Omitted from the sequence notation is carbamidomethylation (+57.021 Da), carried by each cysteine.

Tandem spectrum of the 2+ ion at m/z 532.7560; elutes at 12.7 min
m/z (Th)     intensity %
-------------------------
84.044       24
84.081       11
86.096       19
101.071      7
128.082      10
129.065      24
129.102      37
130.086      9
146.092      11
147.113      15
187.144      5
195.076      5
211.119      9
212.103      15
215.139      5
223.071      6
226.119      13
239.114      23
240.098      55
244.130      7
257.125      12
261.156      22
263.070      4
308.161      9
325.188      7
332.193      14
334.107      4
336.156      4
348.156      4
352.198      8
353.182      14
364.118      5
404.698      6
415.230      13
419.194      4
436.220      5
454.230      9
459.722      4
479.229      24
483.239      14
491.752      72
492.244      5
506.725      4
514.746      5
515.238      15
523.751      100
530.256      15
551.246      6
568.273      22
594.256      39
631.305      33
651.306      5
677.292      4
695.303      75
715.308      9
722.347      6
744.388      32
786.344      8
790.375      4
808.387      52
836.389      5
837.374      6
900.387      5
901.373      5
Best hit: QQLTDM(ox)ANK, very strong, 99%
PTMs: oxidation on M6; Calculated monoisotopic mass: 1063.4968 Da; Share of listed intensity explained: 74%; Cleavages seen: 7 of 8; Protein match: Uncharacterized protein (KIW84_057006, A0A9D5AHJ7); Precursor neutral mass: 1063.497 Da
Fragment matches:
147.113  y1+
261.156  y2+
332.193  y3+
479.229  y4+
594.256  y5+
695.303  y6+
348.156  y6++
808.387  y7+
404.698  y7++
257.125  b2+
129.102  y1-H2O+
130.086  y1-NH3+
244.130  y2-NH3+
415.230  y4-CH4SO+
530.256  y5-CH4SO+
631.305  y6-CH4SO+
677.292  y6-H2O+
744.388  y7-CH4SO+
790.375  y7-H2O+
459.722  y8-H2O++
239.114  b2-H2O+
240.098  b2-NH3+
352.198  b3-H2O+
353.182  b3-NH3+
454.230  b4-NH3+
568.273  b5-H2O+
715.308  b6-H2O+
786.344  b7-H2O+
900.387  b8-H2O+
901.373  b8-NH3+
101.071  a1+
523.751  parent-H2O++
187.144  internal LT-CO
215.139  internal LT
263.070  internal DM(ox)
334.107  internal DM(ox)A
364.118  internal TDM(ox)
84.044  immonium Q-NH3
84.081  immonium K-NH3
86.096  immonium L/I

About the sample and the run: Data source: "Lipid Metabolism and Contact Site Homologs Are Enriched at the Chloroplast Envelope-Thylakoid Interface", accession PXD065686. The sample material stems from Lathyrus oleraceus. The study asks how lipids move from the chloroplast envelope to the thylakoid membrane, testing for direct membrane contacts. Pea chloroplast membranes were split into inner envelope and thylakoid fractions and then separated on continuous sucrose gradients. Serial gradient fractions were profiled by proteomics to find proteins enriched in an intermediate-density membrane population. Sample conditions: material: chloroplast membrane fraction; extract: sucrose gradient membrane fraction, in-gel tryptic digest. Proteolysis: trypsin. Measurements were performed with Orbitrap Eclipse as the instrument.